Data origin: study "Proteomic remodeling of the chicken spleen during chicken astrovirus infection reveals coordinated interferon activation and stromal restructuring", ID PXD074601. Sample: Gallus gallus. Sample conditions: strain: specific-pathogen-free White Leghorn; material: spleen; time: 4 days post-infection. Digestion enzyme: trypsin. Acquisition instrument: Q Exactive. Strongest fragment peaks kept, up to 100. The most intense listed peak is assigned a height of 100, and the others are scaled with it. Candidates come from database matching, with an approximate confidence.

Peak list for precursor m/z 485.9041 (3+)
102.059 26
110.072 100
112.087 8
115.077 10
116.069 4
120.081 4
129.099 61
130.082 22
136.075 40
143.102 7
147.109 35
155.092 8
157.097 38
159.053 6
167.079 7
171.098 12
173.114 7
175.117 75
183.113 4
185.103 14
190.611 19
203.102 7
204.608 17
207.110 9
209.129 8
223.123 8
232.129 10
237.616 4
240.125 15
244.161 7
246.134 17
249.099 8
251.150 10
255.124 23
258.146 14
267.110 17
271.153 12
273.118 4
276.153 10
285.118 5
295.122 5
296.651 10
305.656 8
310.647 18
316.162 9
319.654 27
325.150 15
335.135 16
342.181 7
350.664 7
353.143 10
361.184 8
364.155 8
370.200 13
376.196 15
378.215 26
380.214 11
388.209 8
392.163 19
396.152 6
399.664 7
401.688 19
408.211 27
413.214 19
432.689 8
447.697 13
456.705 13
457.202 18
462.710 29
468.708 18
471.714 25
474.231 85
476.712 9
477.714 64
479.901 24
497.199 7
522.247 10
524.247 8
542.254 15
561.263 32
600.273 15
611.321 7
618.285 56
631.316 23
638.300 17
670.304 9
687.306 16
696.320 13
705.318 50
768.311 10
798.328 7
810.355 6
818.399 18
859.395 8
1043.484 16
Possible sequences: {"RNHTELYEHEK": "firm"}
PTMs: none
Formula: C62H94N20O21
Precursor mass error: +0.2 ppm
Bonds covered: 8 of 10
Measured neutral mass: 1454.690 Da
Fragment assignments:
110.07 immonium H
112.09 immonium R-NH3
136.08 immonium Y
204.61 b3^2
207.11 y3^2
258.15 y2-H2O
271.15 b2
276.15 y2
310.65 b5-H2O^2
319.65 b5^2
376.20 b6^2
380.21 a3
396.15 internal EHE
408.21 b3
413.21 y3
474.23 y7^2
479.90 p-H2O^3
522.25 b8^2
524.25 y4-H2O
542.25 y4
638.30 b5
687.31 y5-H2O
705.32 y5
818.40 y6
1043.48 b8